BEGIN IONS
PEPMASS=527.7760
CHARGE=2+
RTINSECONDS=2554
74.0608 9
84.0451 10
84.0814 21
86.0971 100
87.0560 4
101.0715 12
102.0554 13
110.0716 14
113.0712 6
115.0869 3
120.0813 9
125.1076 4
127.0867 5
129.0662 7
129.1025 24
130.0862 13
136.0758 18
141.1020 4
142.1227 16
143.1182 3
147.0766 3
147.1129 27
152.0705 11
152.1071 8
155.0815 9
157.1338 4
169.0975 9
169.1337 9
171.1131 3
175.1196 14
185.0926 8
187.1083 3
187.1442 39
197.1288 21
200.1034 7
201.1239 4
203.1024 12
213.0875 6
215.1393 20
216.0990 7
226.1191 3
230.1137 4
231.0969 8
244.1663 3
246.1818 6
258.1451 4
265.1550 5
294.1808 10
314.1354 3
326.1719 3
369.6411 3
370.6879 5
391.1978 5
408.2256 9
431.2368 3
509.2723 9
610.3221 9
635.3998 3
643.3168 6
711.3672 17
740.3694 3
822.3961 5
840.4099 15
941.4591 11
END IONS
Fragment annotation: 74.0608 (imm. T), 84.0451 (imm. E-H2O), 84.0814 (imm. K-NH3), 86.0971 (imm. L/I), 87.0560 (imm. N), 102.0554 (imm. E), 120.0813 (imm. F), 129.1025 (y1-H2O), 130.0862 (y1-NH3), 147.1129 (y1), 185.0926 (internal TT-H2O), 187.1442 (a2), 197.1288 (b2-H2O), 203.1024 (internal TT), 213.0875 (internal TE-H2O), 215.1393 (b2), 216.0990 (internal TN), 231.0969 (internal TE), 294.1808 (y2), 326.1719 (b3-H2O), 391.1978 (y3-NH3), 408.2256 (y3), 509.2723 (y4), 610.3221 (y5), 711.3672 (y6), 822.3961 (y7-H2O), 840.4099 (y7), 941.4591 (y8)
Assignment: LTETTTNFK [very high]
Modified residues: none; Theoretical neutral mass: 1053.5342 Da; Explained intensity: 66%; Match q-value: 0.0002; Protein: CCHC-type domain-containing protein (CELE_F07E5.5, P91223); Residues: 125-133; Order not shown by the fragments: none

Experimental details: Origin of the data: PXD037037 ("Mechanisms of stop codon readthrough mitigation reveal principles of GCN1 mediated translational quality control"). Species in the dataset: Caenorhabditis elegans and Homo sapiens. Proteolytic enzyme: trypsin. The instrument was Q Exactive HF, and the fragmentation method was HCD.